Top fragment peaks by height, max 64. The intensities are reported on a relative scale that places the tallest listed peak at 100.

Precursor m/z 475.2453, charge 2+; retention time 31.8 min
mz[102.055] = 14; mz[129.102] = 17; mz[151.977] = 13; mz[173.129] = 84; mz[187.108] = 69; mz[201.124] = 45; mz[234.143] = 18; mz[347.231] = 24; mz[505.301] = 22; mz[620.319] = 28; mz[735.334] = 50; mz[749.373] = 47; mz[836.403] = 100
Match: LSEDGTLSK
P(correct): 0.99
Chemical formula: C39H68N10O17 | Monoisotopic mass: 948.4764 Da | Precursor error: -0.4 ppm | Share of listed intensity explained: 75% | Cleavages seen: 6 of 8 | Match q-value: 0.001 | From protein: Ionotropic glutamate receptor C-terminal domain-containing protein (BV898_15523, A0A9X6RKT2) | Position in protein: 281-289 | Protein's organism: Hypsibius exemplaris | Order not shown by the fragments: G5-T6, S8-K9
Ions assigned: 102.06 = immonium E, 129.10 = y1-H2O, 173.13 = a2, 201.12 = b2, 234.14 = y2, 347.23 = y3, 505.30 = y5, 620.32 = y6, 749.37 = y7, 836.40 = y8

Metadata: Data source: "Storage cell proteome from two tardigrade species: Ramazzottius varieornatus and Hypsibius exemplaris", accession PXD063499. Species listed for the study: Ramazzottius varieornatus and Hypsibius exemplaris. Recorded for this sample: material: storage cells; treatment: starved 48 h. The protein sample was treated with trypsin for digestion. Instrument: Orbitrap Exploris 480; fragmentation: HCD.